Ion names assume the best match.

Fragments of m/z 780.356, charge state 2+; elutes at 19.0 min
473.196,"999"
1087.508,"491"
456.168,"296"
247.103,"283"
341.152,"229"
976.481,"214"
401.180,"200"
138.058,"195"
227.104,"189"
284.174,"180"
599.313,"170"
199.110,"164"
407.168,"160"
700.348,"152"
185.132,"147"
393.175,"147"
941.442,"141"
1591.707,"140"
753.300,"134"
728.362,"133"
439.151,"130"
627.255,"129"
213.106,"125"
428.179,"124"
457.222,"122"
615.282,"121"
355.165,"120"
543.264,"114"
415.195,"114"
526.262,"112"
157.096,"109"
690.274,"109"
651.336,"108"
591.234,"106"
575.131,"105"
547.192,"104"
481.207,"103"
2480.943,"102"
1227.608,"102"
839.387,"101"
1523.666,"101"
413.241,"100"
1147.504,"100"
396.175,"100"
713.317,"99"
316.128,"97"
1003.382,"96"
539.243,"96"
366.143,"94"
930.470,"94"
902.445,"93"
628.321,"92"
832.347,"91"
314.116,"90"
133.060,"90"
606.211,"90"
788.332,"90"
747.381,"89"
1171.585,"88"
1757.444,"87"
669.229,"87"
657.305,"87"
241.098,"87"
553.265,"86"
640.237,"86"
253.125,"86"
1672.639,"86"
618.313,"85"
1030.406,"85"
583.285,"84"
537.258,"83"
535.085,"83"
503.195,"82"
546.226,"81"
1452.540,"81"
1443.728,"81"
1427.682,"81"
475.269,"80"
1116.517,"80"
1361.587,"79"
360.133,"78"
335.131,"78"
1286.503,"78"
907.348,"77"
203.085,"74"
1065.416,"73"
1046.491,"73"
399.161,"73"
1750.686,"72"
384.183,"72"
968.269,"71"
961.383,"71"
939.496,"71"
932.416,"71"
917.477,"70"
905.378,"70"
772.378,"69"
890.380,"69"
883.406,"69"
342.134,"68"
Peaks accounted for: 133.060 y1 | 247.103 y2 | 473.196 y4 | 832.347 y8 | 961.383 y9 | 185.132 b2 | 413.241 b4 | 599.313 b5 | 728.362 b6 | 1087.508 b10 | 456.168 y4-NH3 | 941.442 b9-H2O | 415.195 int(VEW)
Possible sequences:
#1 IAVEWESSGQPENN, 0.99
Calculated mass: 1558.6900 Da; Matched intensity: 26%; Bond coverage: 7 of 13; Taxon: Homo sapiens; Stretches of unproven order: I1-A2, V3-E4, S7-Q10, P11-E12

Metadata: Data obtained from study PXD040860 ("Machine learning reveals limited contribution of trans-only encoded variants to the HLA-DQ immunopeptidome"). Source organism: Homo sapiens. Recorded for this sample: run type: fraction series; strain: IHW09052; material: HLA-homozygous B lymphoblastoid cells; medium: RPMI with 15% fetal bovine serum and sodium pyruvate; extract: HLA-DQ-bound peptides (SPVL3 antibody affinity eluate); fraction: RP-HPLC fraction 19. Take into account that no protease digestion was applied to these peptides. Note that the instrument was TripleTOF 5600.